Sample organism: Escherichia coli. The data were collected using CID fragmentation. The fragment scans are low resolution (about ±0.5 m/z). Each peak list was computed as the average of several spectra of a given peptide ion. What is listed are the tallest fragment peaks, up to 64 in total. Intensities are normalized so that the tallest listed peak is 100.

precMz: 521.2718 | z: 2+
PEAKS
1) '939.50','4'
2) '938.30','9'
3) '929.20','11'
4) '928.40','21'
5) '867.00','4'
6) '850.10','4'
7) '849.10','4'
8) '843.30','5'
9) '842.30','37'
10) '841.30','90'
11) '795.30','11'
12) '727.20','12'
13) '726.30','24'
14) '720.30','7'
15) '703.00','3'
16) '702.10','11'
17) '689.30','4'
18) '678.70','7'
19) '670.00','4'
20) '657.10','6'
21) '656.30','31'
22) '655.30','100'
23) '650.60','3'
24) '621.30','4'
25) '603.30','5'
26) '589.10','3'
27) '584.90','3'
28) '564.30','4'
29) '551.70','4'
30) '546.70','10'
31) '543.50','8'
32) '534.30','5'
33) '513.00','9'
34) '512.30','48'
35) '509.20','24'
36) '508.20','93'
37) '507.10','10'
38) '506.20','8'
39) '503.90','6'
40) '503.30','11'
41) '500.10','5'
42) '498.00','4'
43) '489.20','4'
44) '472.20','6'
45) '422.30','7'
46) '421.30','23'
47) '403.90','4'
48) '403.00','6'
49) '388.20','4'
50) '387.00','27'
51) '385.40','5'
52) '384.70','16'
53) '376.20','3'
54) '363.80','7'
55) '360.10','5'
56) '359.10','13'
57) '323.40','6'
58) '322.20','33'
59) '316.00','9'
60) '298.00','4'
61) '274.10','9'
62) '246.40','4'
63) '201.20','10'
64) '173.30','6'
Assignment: LSDAFSVFR
P(correct): 99%
Residues the ladder does not order: F8-R9
Interpreted peaks: {"b2": 201.20, "b3-H2O": 298.00, "b3": 316.00, "y2": 322.20, "a4": 359.10, "y6++": 363.80, "b4": 387.00, "y3 or y7++": 421.30, "a5": 506.20, "y4": 508.20, "y4 iso1": 509.20, "p-H2O++": 512.30, "b5": 534.30, "b6-H2O": 603.30, "b6": 621.30, "y5": 655.30, "y5 iso1": 656.30, "b7": 720.30, "y6": 726.30, "y6 iso1": 727.20, "y7": 841.30, "y7 iso1": 842.30, "y8": 928.40}